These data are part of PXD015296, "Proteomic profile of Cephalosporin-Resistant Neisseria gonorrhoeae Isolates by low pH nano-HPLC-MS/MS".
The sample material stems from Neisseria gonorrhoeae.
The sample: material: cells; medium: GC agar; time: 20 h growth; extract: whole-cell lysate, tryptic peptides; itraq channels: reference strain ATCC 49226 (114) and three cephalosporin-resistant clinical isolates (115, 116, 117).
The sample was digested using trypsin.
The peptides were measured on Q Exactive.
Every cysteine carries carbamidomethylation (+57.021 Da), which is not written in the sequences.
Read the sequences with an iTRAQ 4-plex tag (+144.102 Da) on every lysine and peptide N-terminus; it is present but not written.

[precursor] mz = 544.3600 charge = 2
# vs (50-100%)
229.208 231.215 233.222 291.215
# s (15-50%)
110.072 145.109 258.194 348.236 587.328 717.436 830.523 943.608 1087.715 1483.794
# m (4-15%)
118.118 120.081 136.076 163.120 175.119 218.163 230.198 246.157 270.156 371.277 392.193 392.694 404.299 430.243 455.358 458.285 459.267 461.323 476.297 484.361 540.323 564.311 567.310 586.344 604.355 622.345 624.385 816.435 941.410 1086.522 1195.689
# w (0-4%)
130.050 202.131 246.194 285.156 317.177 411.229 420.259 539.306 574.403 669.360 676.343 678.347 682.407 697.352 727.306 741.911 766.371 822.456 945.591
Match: IILQQGK
Estimated confidence: 99%
Molecular formula: C44[13C]6H90N12[15N]2O12
Theoretical neutral mass: 1086.7005 Da
Mass error: +4.6 ppm
From protein: FAD:protein FMN transferase (apbE_2, A0A1D3FTY9)
Position in protein: 163-169
Taxon: Neisseria gonorrhoeae
Measured neutral mass: 1086.705 Da
Order taken from the database: none
Interpreted peaks:
* 291.215 = y1
* 348.236 = y2
* 476.297 = y3
* 604.355 = y4
* 717.436 = y5
* 830.523 = y6
* 258.194 = b1
* 371.277 = b2
* 484.361 = b3
* 458.285 = y3-H2O
* 459.267 = y3-NH3
* 586.344 = y4-H2O
* 587.328 = y4-NH3
* 230.198 = a1
* 1087.715 = parent
* 145.109 = cleaved tag